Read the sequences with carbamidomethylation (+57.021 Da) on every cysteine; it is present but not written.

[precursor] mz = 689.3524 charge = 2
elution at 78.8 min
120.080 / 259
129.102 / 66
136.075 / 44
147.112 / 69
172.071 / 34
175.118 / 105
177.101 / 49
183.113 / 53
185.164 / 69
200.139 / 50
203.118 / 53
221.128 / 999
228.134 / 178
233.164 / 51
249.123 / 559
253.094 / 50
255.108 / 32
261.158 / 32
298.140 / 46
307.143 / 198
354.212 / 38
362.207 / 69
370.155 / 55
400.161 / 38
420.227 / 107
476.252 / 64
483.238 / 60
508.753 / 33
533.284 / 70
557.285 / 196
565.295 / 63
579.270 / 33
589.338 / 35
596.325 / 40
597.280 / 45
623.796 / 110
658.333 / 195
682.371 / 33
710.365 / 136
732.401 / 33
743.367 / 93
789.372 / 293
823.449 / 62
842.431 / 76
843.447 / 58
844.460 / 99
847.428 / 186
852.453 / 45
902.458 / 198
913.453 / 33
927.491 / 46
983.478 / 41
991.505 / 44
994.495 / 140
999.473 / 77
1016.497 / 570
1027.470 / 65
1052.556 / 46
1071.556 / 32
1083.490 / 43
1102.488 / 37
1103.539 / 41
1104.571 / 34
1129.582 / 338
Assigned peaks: 147.112 y1+ +K; 307.143 y2+ +C; 420.227 y3+ +I; 557.285 y4+ +H; 658.333 y5+ +T; 789.372 y6+ +M; 902.458 y7+ +L; 1016.497 y8+ +N; 508.753 y8++; 1129.582 y9+ +I; 565.295 y9++; 249.123 b2+ +TF; 362.207 b3+ +I; 476.252 b4+ +N; 589.338 b5+ +L; 1071.556 b9+; 129.102 y1-H2O+; 999.473 y8-NH3+; 221.128 a2+; 200.139 internal-IN-CO; 228.134 internal-IN; 233.164 internal-FI-CO; 261.158 internal-FI; 370.155 internal-MTH; 483.238 internal-LMTH; 120.080 imm. F
Likeliest peptide: TFINLMTHICK (confidence 0.99)
Mods: only the fixed ones; Molecular formula: C61H100N16O16S2; Monoisotopic mass: 1376.6945 Da; Error: -3.1 ppm; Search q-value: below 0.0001; Species: Homo sapiens; Neutral mass: 1376.690 Da; Order not shown by the fragments: T1-F2

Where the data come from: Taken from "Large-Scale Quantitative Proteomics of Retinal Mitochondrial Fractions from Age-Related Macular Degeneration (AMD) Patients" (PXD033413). Material from Homo sapiens was analysed. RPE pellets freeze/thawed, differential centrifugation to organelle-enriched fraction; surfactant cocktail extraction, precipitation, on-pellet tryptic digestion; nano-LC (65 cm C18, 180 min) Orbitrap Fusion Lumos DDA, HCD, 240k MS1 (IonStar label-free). Recorded for this sample: material: retinal pigment epithelium, organelle-enriched fraction; clinical group: no AMD (Minnesota Grading System stage 1). The proteins were cleaved with trypsin. Analysis was carried out on Orbitrap Fusion Lumos.